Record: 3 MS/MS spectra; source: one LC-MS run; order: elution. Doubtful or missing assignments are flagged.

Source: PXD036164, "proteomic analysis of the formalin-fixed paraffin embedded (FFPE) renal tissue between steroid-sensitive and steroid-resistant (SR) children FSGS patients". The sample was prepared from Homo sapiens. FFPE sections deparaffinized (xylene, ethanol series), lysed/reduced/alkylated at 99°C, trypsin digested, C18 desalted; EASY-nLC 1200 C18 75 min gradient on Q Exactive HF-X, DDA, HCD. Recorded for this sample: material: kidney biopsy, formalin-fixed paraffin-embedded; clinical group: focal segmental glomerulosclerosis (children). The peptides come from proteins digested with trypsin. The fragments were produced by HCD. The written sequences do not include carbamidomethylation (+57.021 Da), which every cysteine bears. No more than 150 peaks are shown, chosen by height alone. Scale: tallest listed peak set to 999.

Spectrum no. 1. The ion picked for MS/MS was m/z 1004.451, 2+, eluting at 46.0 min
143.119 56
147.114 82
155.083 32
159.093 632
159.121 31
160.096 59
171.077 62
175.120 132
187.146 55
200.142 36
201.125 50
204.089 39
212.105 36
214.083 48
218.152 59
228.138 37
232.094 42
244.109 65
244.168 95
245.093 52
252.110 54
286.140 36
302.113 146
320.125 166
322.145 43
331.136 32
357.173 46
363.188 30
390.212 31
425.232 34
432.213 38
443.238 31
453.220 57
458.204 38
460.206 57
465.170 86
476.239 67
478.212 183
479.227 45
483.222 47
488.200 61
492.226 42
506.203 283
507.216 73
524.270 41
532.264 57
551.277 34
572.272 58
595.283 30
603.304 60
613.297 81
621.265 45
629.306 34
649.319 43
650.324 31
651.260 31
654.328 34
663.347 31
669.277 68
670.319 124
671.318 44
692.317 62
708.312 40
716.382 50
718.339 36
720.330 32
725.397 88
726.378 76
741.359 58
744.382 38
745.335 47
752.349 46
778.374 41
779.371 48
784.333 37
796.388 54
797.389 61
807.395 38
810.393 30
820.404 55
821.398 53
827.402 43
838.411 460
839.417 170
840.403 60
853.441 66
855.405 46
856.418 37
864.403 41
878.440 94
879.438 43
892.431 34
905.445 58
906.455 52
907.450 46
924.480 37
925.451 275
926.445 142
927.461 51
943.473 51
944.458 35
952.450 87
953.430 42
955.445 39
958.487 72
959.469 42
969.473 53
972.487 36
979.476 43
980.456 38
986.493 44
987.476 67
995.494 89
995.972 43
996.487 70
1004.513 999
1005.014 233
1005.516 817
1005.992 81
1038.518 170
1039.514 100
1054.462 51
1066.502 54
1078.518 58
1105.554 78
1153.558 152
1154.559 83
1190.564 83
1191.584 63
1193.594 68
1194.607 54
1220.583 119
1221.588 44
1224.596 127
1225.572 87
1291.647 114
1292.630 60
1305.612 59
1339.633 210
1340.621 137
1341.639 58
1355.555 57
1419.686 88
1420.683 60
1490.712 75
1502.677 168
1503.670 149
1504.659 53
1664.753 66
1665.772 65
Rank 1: (+27.99)-FSGWYDADLSPAGHEEAK (fairly confident, 90%)
Fragment matches: 159.093 [Imm-W], 838.411 [y8], 506.203 [b4], 925.451 [y9], 1339.633 [y13], 478.212 [a4], 839.417 [y8 isotope], 1038.518 [y10], 1502.677 [y14], 320.125 [b3], 1153.558 [y11], 1503.670 [y14 isotope], 302.113 [b3-H2O], 1224.596 [y12], 670.319 [y6], 1039.514 [y10 isotope], 1154.559 [y11 isotope], 147.114 [y1], 613.297 [y5], 669.277 [b5], 476.239 [y4], 244.109 [internal-GW], 488.200 [b4-H2O], 160.096 [Imm-W isotope], 218.152 [y2], 741.359 [y7], 820.404 [y8-H2O], 245.093 [b2-H2O], 201.125 [y2-NH3], 621.265 [internal-PAGHEE], 671.318 [y6 isotope], 492.226 [internal-PAGHE], 864.403 [y16-H2O++], 200.142 [y2-H2O], 651.260 [b5-H2O], 595.283 [y5-H2O]

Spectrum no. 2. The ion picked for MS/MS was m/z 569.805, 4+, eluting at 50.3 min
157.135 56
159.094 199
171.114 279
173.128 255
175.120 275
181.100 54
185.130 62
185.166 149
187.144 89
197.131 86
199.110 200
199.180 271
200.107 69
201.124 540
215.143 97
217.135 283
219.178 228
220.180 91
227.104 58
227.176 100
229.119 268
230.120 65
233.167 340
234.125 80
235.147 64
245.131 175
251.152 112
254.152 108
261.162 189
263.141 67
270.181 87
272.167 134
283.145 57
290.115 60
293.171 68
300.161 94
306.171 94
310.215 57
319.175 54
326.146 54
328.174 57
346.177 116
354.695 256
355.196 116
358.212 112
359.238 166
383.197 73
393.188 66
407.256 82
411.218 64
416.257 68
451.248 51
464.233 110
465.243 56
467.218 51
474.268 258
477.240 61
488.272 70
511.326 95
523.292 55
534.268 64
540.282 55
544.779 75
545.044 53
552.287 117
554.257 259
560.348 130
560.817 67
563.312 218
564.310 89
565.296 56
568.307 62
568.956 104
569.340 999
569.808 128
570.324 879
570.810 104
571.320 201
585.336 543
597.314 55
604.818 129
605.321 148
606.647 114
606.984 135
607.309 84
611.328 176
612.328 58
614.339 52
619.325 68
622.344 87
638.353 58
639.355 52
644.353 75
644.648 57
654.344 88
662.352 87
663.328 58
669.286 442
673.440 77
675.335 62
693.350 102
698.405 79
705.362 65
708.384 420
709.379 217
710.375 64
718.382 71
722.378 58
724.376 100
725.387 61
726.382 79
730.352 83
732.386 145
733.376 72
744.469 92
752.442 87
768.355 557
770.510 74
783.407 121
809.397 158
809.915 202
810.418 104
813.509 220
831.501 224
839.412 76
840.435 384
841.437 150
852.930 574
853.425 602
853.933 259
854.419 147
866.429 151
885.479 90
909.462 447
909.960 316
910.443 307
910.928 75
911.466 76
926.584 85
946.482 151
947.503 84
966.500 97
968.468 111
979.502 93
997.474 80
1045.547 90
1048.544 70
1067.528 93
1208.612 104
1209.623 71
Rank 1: TPFLLSGTSYK(+14.02)DLMPHDLAR (fairly confident, 85%)
Fragment matches: 853.425 [y15++ isotope], 852.930 [y15++], 909.462 [y16++], 708.384 [y6], 909.960 [y16++ isotope], 171.114 [a2], 175.120 [y1], 853.933 [y15++ 2nd isotope], 474.268 [y4], 354.695 [y6++], 199.110 [b2], 611.328 [y5], 359.238 [y3], 809.397 [y14++], 605.321 [b11++], 606.984 [y16+++ isotope], 355.196 [y6++ isotope], 346.177 [b3], 606.647 [y16+++], 358.212 [internal-PFL], 693.350 [y18+++], 306.171 [y5++], 1067.528 [b10], 654.344 [b12-NH3++], 839.412 [y7], 644.353 [y17+++], 534.268 [y9++], 612.328 [y5 isotope], 565.296 [precursor-H2O++++], 181.100 [b2-H2O]

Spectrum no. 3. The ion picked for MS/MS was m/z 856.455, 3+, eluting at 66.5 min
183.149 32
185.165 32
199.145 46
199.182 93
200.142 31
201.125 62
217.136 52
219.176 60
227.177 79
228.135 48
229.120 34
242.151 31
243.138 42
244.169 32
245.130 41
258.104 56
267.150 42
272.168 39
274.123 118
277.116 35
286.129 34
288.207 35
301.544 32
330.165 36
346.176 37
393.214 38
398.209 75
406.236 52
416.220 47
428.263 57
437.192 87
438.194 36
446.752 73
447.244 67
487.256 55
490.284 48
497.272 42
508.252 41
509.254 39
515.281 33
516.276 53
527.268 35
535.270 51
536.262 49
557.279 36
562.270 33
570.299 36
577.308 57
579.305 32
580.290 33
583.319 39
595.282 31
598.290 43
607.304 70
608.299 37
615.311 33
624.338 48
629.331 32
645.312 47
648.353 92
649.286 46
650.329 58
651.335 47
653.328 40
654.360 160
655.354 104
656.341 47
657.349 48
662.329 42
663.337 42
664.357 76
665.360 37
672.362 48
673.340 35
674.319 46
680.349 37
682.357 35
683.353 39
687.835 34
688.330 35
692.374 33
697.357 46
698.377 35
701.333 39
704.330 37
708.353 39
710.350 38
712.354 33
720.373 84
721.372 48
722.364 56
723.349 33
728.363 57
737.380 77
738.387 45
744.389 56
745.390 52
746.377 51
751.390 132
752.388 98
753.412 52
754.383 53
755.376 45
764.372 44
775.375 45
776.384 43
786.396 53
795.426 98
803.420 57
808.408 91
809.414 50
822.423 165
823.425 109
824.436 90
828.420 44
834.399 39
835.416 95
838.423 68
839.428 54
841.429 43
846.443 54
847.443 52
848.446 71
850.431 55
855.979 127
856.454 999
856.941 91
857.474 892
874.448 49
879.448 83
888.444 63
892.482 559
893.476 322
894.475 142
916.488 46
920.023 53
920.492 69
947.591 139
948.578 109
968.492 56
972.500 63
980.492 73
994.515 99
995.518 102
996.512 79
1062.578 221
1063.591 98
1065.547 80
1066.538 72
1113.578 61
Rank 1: VVDNTTAK(+14.02)EFADSLGIPFLETSAK (doubtful, 20%); alternatively VVD(+14.02)NTTAKEFADSLGIPFLETSAK (doubtful, 10%); alternatively VVDNTTAKE(+14.02)FADSLGIPFLETSAK (doubtful, 5%)
Localization is not certain.
Fragment matches (top candidate): 892.482 [y8], 1062.578 [y10], 823.425 [y23+++], 1063.591 [y10 isotope], 795.426 [y7], 648.353 [y6], 398.209 [y7++], 838.423 [b16++], 972.500 [b9], 201.125 [y2-NH3], 487.256 [internal-PFLE], 850.431 [precursor-H2O+++], 406.236 [y4], 535.270 [y5], 199.145 [b2], 653.328 [b12++], 701.333 [b7], 680.349 [y13-H2O++], 688.330 [b13-NH3++], 687.835 [b13-H2O++]